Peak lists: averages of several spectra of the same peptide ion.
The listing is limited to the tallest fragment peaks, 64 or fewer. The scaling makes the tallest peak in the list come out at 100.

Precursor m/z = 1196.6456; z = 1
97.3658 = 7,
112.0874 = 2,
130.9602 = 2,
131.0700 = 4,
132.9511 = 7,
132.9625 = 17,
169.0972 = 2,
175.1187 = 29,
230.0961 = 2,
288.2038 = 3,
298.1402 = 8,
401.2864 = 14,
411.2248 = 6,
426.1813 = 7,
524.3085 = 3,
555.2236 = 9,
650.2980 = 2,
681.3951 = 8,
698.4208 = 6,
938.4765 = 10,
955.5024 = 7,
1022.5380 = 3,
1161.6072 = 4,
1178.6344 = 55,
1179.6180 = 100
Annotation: 175.1187 is y1 | 288.2038 is y2 | 401.2864 is y3 | 698.4208 is y6 | 955.5024 is y8 | 1022.5380 is b9 | 681.3951 is y6-NH3 | 938.4765 is y8-NH3 | 650.2980 is b6-NH3 | 1178.6344 is precursor-H2O | 1179.6180 is precursor-NH3 | 169.0972 is int. PA | 298.1402 is int. PAE | 411.2248 is int. PAEL | 426.1813 is int. PC(+57.02)PA | 524.3085 is int. PAELL | 555.2236 is int. PC(+57.02)PAE | 112.0874 is Imm-R-NH3
Top candidate: QLPC(+57.02)PAELLR [very strong]
PTMs: carbamidomethylation on C4
Chemical formula: C52H89N15O15S
Calculated monoisotopic mass: 1195.6383 Da
Matched intensity: 86%
Organism: Escherichia coli

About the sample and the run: The sample was obtained from Escherichia coli. Fragmentation mode: HCD.